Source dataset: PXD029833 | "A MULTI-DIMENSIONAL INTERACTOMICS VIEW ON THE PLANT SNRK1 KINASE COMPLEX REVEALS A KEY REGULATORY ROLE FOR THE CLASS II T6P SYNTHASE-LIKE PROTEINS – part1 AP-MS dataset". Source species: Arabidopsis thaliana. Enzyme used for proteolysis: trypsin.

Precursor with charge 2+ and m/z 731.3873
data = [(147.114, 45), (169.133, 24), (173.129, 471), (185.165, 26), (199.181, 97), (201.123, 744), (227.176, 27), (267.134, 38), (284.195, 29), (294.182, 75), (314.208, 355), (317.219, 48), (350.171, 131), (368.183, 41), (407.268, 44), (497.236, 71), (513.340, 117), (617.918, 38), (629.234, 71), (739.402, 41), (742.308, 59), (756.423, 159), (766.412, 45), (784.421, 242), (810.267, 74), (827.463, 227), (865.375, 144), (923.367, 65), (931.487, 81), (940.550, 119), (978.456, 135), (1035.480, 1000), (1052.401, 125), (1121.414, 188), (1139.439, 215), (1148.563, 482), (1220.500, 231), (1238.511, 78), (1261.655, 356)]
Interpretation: TVLLGIDDMD[Dehydrated]IFK - long shot, 30% / TVLLGID[Dehydrated]DMDIFK - long shot, 30% / TVLLGIDD[Dehydrated]MDIFK - long shot, 30%
Organism: Arabidopsis thaliana; Measured neutral mass: 1460.760 Da
Ion assignments for the leading candidate:
y1 147.114
a2 173.129
internal-LL-28 199.181
b2 201.123
internal-LL 227.176
internal-LLG 284.195
y2 294.182
b3 314.208
y3 407.268
b8 827.463
y7 865.375
y8 978.456
y9 1035.480
y10 1148.563
y11 1261.655